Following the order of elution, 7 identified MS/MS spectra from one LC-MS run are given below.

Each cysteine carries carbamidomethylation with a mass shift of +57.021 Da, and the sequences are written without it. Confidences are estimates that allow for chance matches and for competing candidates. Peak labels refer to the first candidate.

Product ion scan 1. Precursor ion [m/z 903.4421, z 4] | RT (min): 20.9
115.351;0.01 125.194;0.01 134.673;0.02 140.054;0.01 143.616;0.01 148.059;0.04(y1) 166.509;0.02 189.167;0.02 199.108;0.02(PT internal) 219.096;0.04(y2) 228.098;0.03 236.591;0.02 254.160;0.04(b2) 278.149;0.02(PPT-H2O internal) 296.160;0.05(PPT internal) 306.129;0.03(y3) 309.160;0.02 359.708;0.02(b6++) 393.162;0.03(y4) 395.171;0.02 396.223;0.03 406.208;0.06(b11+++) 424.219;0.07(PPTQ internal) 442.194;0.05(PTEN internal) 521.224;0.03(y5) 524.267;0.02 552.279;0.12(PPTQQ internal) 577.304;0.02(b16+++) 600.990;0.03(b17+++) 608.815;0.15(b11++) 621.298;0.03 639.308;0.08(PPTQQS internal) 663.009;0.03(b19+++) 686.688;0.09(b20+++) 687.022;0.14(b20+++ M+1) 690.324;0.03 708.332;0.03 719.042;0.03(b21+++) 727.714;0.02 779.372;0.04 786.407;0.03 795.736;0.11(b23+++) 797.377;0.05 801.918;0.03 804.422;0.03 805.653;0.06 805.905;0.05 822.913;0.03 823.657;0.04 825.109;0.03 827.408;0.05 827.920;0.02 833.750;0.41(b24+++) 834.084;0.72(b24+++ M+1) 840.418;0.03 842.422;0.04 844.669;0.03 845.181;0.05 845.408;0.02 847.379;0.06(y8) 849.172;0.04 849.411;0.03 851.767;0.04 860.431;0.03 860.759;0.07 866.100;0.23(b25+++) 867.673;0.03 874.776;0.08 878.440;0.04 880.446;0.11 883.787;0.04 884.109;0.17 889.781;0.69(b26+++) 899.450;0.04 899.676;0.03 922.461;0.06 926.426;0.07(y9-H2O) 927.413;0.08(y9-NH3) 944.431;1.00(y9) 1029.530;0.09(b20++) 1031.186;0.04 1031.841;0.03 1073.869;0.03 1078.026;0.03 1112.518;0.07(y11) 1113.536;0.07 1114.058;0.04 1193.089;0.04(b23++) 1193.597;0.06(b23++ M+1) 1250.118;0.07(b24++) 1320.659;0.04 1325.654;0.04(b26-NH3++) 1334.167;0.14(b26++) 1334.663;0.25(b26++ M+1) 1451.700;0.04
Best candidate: RPRPPNAPSQDGKEAKAGEAPTENPAPPTQQSSAE
Confidence: 0.98
PTMs: none; Error: -0.4 ppm; Bonds covered: 18 of 34; Residues the ladder does not order: R1-P2, R3-N6, A7-D11, G12-K16, G18-E19, T22-E23, P28-Q30

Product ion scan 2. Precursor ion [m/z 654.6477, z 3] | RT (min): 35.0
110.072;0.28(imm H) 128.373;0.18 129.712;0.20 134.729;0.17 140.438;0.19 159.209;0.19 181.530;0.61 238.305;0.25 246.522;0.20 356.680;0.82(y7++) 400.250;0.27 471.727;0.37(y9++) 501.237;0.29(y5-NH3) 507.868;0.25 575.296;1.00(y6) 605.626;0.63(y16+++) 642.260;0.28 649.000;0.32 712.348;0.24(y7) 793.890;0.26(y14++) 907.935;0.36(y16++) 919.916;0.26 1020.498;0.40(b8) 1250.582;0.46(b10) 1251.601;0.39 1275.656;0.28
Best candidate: FPMPRYIDTEHGGSQAR
Confidence: 0.90
PTMs: none; Error: -0.1 ppm; Bonds covered: 5 of 16; Residues the ladder does not order: P2-M3, P4-D8, T9-E10, G12-R17

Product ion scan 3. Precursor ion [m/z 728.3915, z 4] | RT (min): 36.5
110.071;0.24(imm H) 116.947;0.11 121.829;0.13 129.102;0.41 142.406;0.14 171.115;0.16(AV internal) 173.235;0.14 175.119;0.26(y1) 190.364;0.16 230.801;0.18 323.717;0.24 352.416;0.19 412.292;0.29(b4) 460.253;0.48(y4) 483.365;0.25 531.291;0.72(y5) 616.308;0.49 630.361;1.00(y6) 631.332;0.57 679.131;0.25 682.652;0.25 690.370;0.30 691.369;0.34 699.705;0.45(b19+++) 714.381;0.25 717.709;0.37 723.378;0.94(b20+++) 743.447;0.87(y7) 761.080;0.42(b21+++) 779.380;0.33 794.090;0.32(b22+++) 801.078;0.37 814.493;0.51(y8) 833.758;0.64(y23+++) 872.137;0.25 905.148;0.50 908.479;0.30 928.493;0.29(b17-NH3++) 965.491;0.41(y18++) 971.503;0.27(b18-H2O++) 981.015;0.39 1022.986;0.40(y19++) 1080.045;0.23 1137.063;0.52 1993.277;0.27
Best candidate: KAVIVKNIDDGTSDRPYSHALVAGIDR
Confidence: 0.90
PTMs: none; Error: +0.3 ppm; Bonds covered: 9 of 26; Residues the ladder does not order: K1-I4, V5-I8, D10-H19, G24-D26

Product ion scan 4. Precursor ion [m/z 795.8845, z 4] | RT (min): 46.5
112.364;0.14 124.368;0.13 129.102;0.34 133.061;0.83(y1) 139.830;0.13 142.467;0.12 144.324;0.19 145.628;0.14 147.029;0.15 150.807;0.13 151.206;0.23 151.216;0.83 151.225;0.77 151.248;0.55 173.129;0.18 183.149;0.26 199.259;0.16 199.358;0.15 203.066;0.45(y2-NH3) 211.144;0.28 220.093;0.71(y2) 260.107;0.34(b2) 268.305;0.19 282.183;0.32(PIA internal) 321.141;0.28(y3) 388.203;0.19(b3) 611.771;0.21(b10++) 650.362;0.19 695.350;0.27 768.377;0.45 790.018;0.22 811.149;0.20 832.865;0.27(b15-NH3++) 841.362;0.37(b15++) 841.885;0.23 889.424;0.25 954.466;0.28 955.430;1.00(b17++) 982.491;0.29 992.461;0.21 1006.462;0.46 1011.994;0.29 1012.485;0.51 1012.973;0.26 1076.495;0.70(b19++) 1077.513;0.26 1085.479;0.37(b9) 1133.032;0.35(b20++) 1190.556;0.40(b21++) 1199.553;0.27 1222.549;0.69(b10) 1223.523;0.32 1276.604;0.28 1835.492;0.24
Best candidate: VCKSCYSSLHPTSSSIDLELDKPIAATSN
Confidence: 0.90
PTMs: only the fixed ones; Error: -0.8 ppm; Bonds covered: 12 of 28; Residues the ladder does not order: V1-C2, S4-L9, P11-S15, I16-D17, L18-E19, K22-A26

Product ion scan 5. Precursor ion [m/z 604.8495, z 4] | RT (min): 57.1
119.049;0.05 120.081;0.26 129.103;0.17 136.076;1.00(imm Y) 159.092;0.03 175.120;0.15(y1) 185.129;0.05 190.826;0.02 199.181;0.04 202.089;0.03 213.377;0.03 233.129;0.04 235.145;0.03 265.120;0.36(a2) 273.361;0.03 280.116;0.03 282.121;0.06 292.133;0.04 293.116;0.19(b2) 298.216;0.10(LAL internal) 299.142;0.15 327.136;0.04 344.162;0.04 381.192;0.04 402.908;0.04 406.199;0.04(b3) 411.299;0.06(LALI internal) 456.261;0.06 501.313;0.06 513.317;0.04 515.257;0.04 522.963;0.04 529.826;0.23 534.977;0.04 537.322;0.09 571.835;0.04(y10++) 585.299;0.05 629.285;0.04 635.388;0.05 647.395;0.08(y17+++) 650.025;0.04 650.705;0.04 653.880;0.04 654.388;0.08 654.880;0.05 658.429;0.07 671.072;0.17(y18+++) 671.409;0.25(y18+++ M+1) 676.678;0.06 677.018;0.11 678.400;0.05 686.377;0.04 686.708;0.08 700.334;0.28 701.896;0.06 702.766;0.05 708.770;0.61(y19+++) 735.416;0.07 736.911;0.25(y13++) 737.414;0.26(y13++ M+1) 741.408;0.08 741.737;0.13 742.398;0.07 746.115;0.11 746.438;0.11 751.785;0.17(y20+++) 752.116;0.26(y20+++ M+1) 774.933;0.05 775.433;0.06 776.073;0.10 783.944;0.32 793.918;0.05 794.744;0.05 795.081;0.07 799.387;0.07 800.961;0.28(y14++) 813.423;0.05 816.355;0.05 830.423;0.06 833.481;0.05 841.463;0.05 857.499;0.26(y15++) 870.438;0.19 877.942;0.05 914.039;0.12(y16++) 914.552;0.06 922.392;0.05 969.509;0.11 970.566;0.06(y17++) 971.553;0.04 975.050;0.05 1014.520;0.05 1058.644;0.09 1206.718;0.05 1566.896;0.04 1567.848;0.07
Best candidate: YELALILKAMQRPETAATLKR
Confidence: 0.99
PTMs: none; Error: +0.7 ppm; Bonds covered: 10 of 20; Residues the ladder does not order: A9-Q11, R12-K20

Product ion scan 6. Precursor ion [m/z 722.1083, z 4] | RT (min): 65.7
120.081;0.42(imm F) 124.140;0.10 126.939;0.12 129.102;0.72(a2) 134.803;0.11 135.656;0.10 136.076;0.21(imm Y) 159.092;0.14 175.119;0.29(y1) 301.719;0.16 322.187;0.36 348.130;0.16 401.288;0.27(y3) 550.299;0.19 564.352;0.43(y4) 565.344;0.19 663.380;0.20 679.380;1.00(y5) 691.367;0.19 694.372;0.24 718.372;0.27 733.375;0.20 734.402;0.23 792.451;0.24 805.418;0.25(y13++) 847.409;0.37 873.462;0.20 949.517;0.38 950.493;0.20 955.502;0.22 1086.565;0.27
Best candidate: GVSCQFGPDVTKAFLEENNLDYIIR
Confidence: 0.90
PTMs: only the fixed ones; Error: -0.8 ppm; Bonds covered: 5 of 24; Residues the ladder does not order: G1-K12, A13-L20

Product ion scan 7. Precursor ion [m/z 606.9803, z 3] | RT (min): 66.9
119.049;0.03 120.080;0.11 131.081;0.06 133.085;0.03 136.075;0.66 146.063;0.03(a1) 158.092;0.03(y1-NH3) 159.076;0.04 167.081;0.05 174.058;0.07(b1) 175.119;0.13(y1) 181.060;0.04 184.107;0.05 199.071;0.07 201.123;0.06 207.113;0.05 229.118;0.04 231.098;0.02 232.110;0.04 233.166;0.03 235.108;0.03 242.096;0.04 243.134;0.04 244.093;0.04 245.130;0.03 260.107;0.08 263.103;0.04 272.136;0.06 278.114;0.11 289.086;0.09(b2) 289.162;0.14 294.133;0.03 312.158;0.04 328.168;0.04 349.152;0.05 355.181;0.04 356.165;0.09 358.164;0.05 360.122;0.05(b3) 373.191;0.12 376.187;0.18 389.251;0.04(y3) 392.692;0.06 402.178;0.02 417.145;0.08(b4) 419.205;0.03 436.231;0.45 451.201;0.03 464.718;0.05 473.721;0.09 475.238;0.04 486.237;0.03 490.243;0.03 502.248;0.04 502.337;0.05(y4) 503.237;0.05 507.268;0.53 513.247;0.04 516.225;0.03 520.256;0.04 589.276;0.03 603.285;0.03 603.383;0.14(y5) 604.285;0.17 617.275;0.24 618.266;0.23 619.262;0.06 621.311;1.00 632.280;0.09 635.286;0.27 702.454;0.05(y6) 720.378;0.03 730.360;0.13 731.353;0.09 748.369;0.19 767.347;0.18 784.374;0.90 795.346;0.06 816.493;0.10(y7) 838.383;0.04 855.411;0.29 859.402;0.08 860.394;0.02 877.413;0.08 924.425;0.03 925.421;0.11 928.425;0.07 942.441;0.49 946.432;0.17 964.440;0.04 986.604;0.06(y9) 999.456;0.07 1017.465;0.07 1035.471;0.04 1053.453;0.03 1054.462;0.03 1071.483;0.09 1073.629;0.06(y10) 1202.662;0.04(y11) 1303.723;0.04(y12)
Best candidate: (+42.01)-MDAGVTESGLNVTLTIR
Confidence: 0.90
PTMs: acetylation on the N-terminus; Error: -0.1 ppm; Bonds covered: 14 of 16; Residues the ladder does not order: G9-L10, T15-I16
Further peaks fit a co-eluting peptide: QMLFDLESAYNAFNR (3+, m/z 606.95): 260.11 is b2, 289.16 is y2, 373.19 is b3, 436.23 is y3, 507.27 is y4, 520.26 is b4, 621.31 is y5, 635.29 is b5, 748.37 is b6, 784.37 is y6, 855.41 is y7, 877.41 is b7, 942.44 is y8, 964.44 is b8, 1071.48 is y9

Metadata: The material is from Homo sapiens. Sample conditions: strain: HAP1; material: cells; genotype: ADO knockout, transfected with JUNB-FLAG plasmid; health: chronic myelogenous leukemia derived cell line; treatment: non-targeting control siRNA; dose: 25 nM siRNA; medium: IMDM; extract: JUNB-FLAG immunoprecipitation (Flag-Trap), Arg-C digest. Tandem mass spectra were obtained on Orbitrap Eclipse by means of HCD fragmentation.